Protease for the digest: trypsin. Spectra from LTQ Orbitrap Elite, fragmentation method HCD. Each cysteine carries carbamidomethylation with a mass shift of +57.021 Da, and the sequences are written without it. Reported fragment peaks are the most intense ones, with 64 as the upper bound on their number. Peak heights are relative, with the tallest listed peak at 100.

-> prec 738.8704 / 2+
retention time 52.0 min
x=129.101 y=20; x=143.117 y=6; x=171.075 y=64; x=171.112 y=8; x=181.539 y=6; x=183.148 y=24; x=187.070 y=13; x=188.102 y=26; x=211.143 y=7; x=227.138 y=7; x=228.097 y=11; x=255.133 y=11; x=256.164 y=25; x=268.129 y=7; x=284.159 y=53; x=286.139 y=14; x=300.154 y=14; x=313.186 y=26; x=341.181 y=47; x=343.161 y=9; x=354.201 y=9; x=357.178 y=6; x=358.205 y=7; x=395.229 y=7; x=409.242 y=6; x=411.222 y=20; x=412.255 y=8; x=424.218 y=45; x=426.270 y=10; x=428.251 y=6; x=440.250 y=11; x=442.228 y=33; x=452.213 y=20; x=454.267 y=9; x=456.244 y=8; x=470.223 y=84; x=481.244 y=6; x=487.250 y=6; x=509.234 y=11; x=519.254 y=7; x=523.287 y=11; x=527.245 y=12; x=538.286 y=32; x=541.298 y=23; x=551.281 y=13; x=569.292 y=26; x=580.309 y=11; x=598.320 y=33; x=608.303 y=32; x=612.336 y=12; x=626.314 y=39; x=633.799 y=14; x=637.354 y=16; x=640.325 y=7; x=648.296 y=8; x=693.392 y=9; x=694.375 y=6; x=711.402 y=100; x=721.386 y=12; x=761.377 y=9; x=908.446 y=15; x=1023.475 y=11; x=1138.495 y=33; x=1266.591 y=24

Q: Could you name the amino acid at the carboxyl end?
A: R (arginine).

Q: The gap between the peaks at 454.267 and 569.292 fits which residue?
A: The peaks are 115.025 apart, matching aspartate (D) with residue mass 115.027.

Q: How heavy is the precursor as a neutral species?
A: 1475.726 Da, the result of (m/z minus 1.00728) times 2.

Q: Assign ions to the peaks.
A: a2 = 183.148, b2 = 211.143, a4 = 426.270, b4 = 454.267, y4 = 519.254, a5 = 541.298, b5-18 = 551.281, b5 = 569.292, y10^2 = 633.799, y5 = 648.296, y6 = 761.377, y7 = 908.446, y8 = 1023.475, y9 = 1138.495, y10 = 1266.591

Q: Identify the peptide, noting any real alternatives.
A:
- PIKDDFLEQSER: 99%

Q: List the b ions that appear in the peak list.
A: b2, b4 and b5.